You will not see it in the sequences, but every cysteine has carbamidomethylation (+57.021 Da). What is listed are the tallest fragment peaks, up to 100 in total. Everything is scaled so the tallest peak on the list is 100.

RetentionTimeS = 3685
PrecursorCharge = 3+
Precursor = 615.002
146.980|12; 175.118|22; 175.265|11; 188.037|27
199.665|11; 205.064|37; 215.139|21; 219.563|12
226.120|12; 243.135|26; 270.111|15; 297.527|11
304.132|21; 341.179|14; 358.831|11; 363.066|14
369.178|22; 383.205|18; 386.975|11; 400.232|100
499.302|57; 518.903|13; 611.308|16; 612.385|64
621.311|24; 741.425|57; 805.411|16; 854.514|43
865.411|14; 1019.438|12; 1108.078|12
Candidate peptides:
  GM(+15.99)VFGIPDGVLELVPQR (confidence 0.99)
Mods: oxidation on M2 | Elemental formula: C83H135N21O24S | Theoretical neutral mass: 1841.9710 Da | Intensity explained: 73% | Cleavages seen: 9 of 16 | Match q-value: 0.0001 | Protein match: Basement membrane-specific heparan sulfate proteoglycan core protein (Hspg2, Q05793) | Measured neutral mass: 1841.984 Da
Fragment annotation: 175.118 y1; 400.232 y3; 499.302 y4; 612.385 y5; 741.425 y6; 854.514 y7; 205.064 b2; 304.132 b3; 621.311 b6; 383.205 y3-NH3; 215.139 int. LE-CO; 226.120 int. PQ; 243.135 int. LE; 270.111 int. PDG; 369.178 int. PDGV; 611.308 int. PDGVLE

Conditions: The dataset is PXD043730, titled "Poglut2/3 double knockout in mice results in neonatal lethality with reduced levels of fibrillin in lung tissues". Species of origin: Mus musculus. For digestion, trypsin was used. The instrument in this experiment was Q Exactive; ions were fragmented by HCD.